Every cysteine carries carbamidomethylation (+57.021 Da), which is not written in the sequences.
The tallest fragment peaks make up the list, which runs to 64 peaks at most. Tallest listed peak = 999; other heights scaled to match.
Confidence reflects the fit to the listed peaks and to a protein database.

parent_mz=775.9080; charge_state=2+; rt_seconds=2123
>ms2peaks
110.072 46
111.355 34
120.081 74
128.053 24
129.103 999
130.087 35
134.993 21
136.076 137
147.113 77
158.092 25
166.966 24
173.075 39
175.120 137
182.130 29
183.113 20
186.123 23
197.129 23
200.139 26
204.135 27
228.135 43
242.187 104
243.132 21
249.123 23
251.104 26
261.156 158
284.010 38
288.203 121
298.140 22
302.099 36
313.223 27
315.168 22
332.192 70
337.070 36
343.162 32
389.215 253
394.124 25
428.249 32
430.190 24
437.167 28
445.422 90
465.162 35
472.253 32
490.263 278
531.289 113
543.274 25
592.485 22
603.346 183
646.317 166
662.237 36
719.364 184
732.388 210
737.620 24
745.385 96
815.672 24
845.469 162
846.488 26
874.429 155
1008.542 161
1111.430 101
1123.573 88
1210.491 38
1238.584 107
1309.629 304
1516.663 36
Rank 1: LKADDYIEITGAGGK
Chance of being right: 99%
Not ruled out: none found
Precursor mass error: +1.7 ppm; Matched intensity: 71%; Bonds covered: 14 of 14; Neutral mass: 1549.801 Da
Ion assignments: y1 = 147.11, y2 = 204.14, y3 = 261.16, y4 = 332.19, y5 = 389.22, y6 = 490.26, y7 = 603.35, y8 = 732.39, y9 = 845.47, y10 = 1008.54, y11 = 1123.57, y12 = 1238.58, y13 = 1309.63, y14²⁺ = 719.36, b2 = 242.19, b3 = 313.22, b4 = 428.25, b5 = 543.27, y1-H2O = 129.10, y1-NH3 = 130.09, y2-H2O = 186.12, y4-NH3 = 315.17, y6-H2O = 472.25, y13-H2O²⁺ = 646.32, int. KA = 200.14, int. IE = 243.13, int. ADD = 302.10, int. DDY = 394.12, int. KADD = 430.19, int. ADDY = 465.16, imm(Y) = 136.08

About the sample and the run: Biological source: Homo sapiens. Method used for fragmentation: HCD.